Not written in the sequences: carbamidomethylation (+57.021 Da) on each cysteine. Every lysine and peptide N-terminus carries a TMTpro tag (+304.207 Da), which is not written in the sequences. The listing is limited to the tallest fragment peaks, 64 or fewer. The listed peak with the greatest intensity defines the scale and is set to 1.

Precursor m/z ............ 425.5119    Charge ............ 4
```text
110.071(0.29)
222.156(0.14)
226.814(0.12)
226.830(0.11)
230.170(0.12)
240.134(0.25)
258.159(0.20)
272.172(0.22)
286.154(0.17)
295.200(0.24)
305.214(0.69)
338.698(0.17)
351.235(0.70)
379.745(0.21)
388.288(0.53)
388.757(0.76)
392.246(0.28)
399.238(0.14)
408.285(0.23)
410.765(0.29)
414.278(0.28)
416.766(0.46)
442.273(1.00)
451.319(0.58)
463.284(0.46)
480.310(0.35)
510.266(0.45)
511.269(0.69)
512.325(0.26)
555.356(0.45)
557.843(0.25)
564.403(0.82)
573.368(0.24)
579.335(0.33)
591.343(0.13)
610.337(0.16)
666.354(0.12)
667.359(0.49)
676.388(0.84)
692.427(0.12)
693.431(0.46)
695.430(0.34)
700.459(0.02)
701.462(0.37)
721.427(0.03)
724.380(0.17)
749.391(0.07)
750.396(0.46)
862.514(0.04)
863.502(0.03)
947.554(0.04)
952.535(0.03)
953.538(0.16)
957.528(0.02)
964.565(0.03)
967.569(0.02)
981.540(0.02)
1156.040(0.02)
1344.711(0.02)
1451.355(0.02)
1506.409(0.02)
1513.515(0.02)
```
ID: SAQKPGLHPR
Match confidence: very high
Competing matches: n/a
Chemical formula: C63[13C]14H129N19[15N]4O19
Monoisotopic mass: 1698.0186 Da
Error: -0.1 ppm
Matched intensity: 22%
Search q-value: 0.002
Order taken from the database: G6-H8, P9-R10
Identified fragments: 272.17 -> y2, 579.34 -> y5, 676.39 -> y6, 338.70 -> y6²⁺, 392.25 -> b1, 463.28 -> b2, 591.34 -> b3, 512.33 -> b4²⁺, 110.07 -> imm H, 305.21 -> tag ion

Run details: Cleaved with trypsin. Note that the instrument was Orbitrap Fusion Lumos.